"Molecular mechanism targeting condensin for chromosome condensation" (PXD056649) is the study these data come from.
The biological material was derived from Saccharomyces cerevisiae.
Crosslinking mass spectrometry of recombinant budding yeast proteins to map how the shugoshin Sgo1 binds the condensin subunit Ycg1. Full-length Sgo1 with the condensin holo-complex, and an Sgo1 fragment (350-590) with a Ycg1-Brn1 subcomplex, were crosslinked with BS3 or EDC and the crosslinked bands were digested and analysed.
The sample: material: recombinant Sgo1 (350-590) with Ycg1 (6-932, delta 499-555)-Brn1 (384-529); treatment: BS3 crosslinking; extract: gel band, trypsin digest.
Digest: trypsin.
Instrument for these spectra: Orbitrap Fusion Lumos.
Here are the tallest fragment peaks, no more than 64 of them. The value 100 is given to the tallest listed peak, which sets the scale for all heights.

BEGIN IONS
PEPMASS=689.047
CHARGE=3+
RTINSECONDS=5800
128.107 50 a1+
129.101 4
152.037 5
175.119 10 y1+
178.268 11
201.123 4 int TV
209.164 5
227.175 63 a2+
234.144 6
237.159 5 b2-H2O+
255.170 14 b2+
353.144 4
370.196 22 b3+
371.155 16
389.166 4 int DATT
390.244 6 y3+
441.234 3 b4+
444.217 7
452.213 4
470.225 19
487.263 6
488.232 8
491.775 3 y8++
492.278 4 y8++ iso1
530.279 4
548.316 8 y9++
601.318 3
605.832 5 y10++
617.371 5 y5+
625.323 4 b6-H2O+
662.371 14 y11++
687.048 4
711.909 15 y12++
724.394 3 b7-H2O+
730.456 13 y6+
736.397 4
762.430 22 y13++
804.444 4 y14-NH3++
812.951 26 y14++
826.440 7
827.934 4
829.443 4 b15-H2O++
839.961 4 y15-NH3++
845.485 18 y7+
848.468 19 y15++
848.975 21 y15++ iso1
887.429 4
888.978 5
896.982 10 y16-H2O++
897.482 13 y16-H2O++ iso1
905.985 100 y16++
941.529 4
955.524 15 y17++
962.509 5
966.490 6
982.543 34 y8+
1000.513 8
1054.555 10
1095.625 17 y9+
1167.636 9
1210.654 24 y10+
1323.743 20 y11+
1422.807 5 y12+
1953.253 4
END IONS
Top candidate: (+42.01)-LVDATTVIDIHDLQVSKR
ID confidence: moderate, 80%
Close rivals: none
Measured neutral mass: 2064.119 Da